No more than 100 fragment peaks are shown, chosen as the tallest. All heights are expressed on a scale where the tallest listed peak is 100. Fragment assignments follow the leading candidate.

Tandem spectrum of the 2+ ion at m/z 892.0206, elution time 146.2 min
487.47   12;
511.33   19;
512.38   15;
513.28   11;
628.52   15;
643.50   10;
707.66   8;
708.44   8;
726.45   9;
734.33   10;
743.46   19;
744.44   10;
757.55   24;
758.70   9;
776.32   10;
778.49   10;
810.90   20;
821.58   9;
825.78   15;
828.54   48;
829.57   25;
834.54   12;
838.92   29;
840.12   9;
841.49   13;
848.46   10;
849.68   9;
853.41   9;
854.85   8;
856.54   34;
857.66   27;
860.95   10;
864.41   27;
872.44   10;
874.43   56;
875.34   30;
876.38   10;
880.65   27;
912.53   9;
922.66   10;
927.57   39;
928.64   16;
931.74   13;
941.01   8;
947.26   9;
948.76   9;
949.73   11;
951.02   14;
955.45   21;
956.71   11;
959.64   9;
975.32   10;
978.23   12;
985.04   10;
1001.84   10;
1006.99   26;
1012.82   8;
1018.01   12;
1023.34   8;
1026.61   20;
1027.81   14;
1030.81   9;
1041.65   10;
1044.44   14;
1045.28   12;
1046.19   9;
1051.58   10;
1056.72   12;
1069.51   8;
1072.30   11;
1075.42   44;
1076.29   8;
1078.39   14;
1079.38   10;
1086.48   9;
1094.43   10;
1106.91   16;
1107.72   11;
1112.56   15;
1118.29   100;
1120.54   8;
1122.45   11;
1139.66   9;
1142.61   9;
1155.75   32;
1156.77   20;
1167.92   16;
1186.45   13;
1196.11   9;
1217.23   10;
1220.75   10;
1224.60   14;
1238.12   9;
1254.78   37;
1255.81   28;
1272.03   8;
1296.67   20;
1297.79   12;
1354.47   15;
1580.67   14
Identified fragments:
- y9, 828.54
- y10, 927.57
- y13, 1254.78
- b8, 856.54
- y12, 1155.75
- y13 13C, 1255.81
- y9 13C, 829.57
- y8, 757.55
- y12 13C, 1156.77
- b10, 1026.61
- b13, 1296.67
- b5-H2O, 511.33
- b7, 743.46
- y10 13C, 928.64
- b10 13C, 1027.81
- b13 13C, 1297.79
- y5, 487.47
- b7 13C, 744.44
- y7, 643.50
- y16++, 778.49
- y8 13C, 758.70
Sequence: [Carbamidomethyl]-LGTSIVDIVANGVGLLGK - medium
Precursor neutral mass: 1782.027 Da

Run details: The biological source of the sample is Staphylococcus aureus subsp. aureus str. Newman. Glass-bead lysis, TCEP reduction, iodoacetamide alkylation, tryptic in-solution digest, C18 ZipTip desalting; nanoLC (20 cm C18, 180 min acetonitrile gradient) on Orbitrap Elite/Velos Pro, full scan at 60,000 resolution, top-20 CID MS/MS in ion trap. Peptides were generated by digestion with trypsin. Fragmented using CID. Fragment m/z values are accurate only to about 0.5.